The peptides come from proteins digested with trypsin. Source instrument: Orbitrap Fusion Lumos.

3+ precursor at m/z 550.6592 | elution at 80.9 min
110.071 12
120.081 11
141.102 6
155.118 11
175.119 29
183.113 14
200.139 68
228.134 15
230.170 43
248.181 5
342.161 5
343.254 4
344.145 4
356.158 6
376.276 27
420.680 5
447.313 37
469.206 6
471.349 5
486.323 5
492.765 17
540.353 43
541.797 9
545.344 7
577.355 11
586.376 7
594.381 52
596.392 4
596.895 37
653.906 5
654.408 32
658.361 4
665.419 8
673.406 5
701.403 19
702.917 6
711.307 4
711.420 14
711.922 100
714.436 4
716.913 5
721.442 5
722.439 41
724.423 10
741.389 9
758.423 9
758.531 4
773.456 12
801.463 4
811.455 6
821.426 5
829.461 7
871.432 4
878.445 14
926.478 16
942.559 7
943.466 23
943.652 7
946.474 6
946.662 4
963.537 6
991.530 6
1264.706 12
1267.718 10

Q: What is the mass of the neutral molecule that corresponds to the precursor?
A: Neutral mass: 1648.956 Da; formula: (m/z − 1.00728) × 3.

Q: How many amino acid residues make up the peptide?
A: The peptide is 11 residues long.

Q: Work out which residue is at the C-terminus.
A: K, that is, lysine.

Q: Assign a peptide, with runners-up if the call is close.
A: {"NIDDLK[+229.1629]GAFAK[+229.1629]": "firm, 99%"}

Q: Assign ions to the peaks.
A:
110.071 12 ?
120.081 11 F immonium
141.102 6 ?
155.118 11 ?
175.119 29 ?
183.113 14 ?
200.139 68 a2
228.134 15 b2
230.170 43 whole tag
248.181 5 ?
342.161 5 ?
343.254 4 ?
344.145 4 int IDD
356.158 6 ?
376.276 27 y1
420.680 5 ?
447.313 37 y2
469.206 6 ?
471.349 5 int LK[+229.1629]
486.323 5 int K[+229.1629]GA
492.765 17 ?
540.353 43 y6(2+)
541.797 9 ?
545.344 7 ?
577.355 11 y3-NH3
586.376 7 int DLK[+229.1629]
594.381 52 y3
596.392 4 ?
596.895 37 y7(2+)
653.906 5 ?
654.408 32 y8(2+)
658.361 4 ?
665.419 8 y4
673.406 5 ?
701.403 19 int DDLK[+229.1629]
702.917 6 y9-H2O(2+)
711.307 4 ?
711.420 14 ?
711.922 100 y9(2+)
714.436 4 ?
716.913 5 ?
721.442 5 ?
722.439 41 y5
724.423 10 ?
741.389 9 ?
758.423 9 ?
758.531 4 ?
773.456 12 ?
801.463 4 ?
811.455 6 ?
821.426 5 ?
829.461 7 ?
871.432 4 ?
878.445 14 ?
926.478 16 ?
942.559 7 ?
943.466 23 ?
943.652 7 ?
946.474 6 ?
946.662 4 ?
963.537 6 ?
991.530 6 ?
1264.706 12 ?
1267.718 10 ?

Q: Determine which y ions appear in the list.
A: y1, y2, y3, y4, y5, y6, y7, y8 and y9.

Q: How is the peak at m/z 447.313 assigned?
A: Ion: y2. m/z: 447.313. Corresponds to the last 2 residues (AK), charge 1+.